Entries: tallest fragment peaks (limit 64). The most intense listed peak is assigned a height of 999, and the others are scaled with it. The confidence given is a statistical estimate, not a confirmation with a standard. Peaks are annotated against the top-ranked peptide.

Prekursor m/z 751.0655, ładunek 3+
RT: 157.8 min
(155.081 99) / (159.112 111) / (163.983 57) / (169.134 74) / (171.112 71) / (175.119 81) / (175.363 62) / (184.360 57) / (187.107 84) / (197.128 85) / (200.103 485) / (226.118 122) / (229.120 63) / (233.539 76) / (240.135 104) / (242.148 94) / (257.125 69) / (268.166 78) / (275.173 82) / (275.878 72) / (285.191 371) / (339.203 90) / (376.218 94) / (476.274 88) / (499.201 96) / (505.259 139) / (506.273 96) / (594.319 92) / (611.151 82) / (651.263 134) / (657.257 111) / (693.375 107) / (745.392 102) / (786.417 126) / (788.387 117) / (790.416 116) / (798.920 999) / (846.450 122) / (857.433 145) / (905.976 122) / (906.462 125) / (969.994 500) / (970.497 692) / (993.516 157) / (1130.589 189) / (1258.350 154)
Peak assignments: internal GL at 171.112 | b3 at 200.103 | internal PQ at 226.118 | internal QL at 242.148 | y2 at 275.173 | internal PQL at 339.203 | y3 at 376.218 | y4 at 505.259 | p-17^3+ at 745.392 | y13-17^2+ at 790.416 | y13^2+ at 798.920 | y7 at 846.450 | y15^2+ at 905.976 | y17^2+ at 969.994 | y17^2+ 13C at 970.497 | y8 at 993.516 | y9 at 1130.589
Peptide call: AAGLGAVDPQLQHFIEVETQK, probability 0.99
Mods: none
Source protein: Mitochondrial import inner membrane translocase subunit Tim8 A (TIMM8A, O60220)
Residues: 9-29
Species: Homo sapiens
Observed mass: 2250.175 Da
Residues whose order the peaks leave open: A1-G3, G5-A6, V7-D8, P9-Q12, I15-V17, Q20-K21

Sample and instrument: The biological material was derived from Homo sapiens. Recorded for this sample: strain: K562; treatment: none (nuclear proteome); extract: nuclear extract, FASP digest; method: label-free, SAX fractionation; fraction: SAX pH 4. Fragmentation: HCD.